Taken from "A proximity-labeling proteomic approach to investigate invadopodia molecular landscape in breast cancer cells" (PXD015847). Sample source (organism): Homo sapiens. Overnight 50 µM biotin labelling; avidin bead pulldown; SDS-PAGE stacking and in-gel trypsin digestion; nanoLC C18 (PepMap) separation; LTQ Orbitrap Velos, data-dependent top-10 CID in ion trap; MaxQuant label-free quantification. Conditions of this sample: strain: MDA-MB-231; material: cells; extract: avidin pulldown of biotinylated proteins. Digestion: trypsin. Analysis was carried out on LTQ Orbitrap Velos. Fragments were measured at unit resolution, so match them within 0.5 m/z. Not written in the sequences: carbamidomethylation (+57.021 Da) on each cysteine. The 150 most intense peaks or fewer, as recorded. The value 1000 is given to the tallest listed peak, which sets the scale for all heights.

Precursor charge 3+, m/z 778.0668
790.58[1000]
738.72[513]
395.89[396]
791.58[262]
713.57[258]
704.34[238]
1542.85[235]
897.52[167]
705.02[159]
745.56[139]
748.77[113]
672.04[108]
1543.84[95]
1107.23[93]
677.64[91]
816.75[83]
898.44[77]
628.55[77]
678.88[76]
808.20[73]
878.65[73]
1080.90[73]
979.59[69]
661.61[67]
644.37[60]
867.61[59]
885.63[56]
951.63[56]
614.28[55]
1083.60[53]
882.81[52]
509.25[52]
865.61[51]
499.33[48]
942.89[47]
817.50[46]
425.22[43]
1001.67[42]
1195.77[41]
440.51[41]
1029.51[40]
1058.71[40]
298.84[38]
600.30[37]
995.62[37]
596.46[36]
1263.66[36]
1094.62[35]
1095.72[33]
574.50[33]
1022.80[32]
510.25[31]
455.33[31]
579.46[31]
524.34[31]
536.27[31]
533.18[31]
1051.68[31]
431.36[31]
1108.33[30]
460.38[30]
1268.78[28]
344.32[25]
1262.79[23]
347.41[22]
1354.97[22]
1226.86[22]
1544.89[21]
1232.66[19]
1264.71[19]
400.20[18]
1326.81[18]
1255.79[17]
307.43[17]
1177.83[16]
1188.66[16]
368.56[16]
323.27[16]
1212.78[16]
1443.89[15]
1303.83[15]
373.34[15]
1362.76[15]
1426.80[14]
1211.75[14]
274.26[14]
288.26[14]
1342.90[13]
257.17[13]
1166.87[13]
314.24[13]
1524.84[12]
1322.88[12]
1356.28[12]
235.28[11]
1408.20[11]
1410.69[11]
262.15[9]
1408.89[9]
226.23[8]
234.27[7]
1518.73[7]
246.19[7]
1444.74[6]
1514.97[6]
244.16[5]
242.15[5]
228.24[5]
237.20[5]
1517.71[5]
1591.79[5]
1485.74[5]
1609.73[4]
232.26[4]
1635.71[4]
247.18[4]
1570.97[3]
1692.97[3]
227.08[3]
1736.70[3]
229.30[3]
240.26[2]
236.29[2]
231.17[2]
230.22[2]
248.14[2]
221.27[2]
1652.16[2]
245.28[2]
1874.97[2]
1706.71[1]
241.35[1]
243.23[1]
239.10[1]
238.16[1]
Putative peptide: (+42.01)-TLSSPSNRPSGETSVPPPPAVGR [highly likely, 85%]
Elemental formula: C99H162N30O35
Calculated mass: 2331.1819 Da
Precursor mass error: -1.4 ppm
Explained intensity: 40%
Measured neutral mass: 2331.179 Da
Order not shown by the fragments: T1-S3, P5-R8, P9-S10, G11-E12, T13-V15, P19-A20, V21-R23
Assignments: 790.58 y8, 395.89 y8++, 791.58 y8 iso1, 713.57 b14-H2O++, 1542.85 b15, 1543.84 b15 iso1, 628.55 b12++, 885.63 b8, 951.63 y19++, 499.33 y5, 1001.67 b20++, 298.84 y6++, 596.46 y6, 1263.66 y13, 431.36 b4, 344.32 b3, 347.41 y7++, 1264.71 y13 iso1